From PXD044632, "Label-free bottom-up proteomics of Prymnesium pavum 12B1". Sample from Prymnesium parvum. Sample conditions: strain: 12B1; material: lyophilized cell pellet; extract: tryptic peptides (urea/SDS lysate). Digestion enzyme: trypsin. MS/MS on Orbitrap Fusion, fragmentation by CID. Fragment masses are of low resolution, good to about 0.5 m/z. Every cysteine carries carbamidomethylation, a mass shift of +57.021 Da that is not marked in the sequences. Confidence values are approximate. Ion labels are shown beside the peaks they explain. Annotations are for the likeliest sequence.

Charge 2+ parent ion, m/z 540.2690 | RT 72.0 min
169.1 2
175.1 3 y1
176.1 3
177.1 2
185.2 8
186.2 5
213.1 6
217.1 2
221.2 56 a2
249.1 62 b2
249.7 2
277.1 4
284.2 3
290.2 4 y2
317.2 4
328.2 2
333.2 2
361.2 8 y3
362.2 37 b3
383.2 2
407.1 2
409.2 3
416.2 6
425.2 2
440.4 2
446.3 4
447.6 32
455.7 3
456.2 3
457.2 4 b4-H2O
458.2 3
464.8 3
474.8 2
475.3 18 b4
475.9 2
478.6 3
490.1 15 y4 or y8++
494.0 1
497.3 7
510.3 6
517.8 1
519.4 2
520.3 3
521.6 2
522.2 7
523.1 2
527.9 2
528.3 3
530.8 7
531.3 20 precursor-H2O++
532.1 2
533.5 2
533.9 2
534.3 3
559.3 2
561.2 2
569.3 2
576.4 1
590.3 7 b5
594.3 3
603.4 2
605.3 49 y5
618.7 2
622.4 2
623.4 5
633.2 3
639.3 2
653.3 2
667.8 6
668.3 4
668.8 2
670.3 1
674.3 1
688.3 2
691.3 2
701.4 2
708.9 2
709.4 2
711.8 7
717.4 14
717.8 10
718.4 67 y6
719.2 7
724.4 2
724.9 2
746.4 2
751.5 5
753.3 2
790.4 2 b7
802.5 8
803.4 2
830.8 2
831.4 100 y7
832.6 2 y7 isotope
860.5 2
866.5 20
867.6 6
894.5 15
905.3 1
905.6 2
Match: TFILDEADR 99%
Modified residues: none | Formula: C47H74N12O17 | Theoretical neutral mass: 1078.5295 Da | Mass error: -5.6 ppm | Explained intensity: 58% | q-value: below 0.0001 | Neutral mass: 1078.523 Da | Stretches of unproven order: T1-F2